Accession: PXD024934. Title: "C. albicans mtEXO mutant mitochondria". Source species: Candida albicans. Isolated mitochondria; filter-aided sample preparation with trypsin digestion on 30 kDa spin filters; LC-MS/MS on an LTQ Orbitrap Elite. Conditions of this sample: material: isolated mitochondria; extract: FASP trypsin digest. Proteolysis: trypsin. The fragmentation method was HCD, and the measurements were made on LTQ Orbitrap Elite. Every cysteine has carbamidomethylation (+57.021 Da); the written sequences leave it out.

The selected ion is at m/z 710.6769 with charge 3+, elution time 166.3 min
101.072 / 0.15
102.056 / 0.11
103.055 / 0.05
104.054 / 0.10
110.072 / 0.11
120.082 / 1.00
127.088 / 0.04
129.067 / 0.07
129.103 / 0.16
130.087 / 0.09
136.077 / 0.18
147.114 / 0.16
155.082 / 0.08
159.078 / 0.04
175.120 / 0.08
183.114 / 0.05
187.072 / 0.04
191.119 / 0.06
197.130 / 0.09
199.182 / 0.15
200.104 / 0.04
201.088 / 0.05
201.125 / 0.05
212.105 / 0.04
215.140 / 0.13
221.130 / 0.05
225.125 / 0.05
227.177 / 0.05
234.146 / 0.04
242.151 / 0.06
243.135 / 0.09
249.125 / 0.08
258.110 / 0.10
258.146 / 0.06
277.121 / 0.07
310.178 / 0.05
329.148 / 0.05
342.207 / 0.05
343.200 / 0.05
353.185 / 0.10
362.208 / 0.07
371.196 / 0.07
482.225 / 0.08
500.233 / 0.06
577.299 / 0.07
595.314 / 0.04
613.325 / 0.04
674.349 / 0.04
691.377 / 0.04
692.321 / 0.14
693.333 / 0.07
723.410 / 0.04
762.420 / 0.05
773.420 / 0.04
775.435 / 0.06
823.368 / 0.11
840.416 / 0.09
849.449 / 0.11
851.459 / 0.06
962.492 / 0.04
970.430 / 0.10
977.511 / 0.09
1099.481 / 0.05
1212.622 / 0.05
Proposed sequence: ELQEILSAFEFMDNTSQK (prob. 99%)
Modified residues: none | Precursor error: +4.8 ppm | Share of listed intensity explained: 66% | Bonds covered: 11 of 17 | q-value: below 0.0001 | Source protein: D-2-hydroxyglutarate dehydrogenase, mitochondrial (AIP2, A0A1D8PJK5) | Position in protein: 299-316 | Organism: Candida albicans
Fragment annotation:
- 101.072: Imm-Q
- 102.056: a(1)+
- 104.054: Imm-M
- 120.082: Imm-F
- 129.103: y(1)-H2O+
- 130.087: y(1)-NH3+
- 147.114: y(1)+
- 159.078: internal SA
- 183.114: internal LS-H2O
- 199.182: internal IL-CO
- 201.125: internal LS
- 215.140: a(2)+
- 225.125: b(2)-H2O+
- 227.177: internal IL
- 242.151: internal LQ
- 243.135: b(2)+
- 249.125: internal FE-CO
- 258.110: internal QE
- 258.146: y(2)-NH3+
- 277.121: internal FE
- 343.200: a(3)+
- 353.185: b(3)-H2O+
- 362.208: y(3)+
- 371.196: b(3)+
- 482.225: b(4)-H2O+
- 500.233: b(4)+
- 577.299: y(5)+
- 595.314: b(5)-H2O+
- 613.325: b(5)+
- 692.321: y(6)+
- 823.368: y(7)+
- 970.430: y(8)+
- 1099.481: y(9)+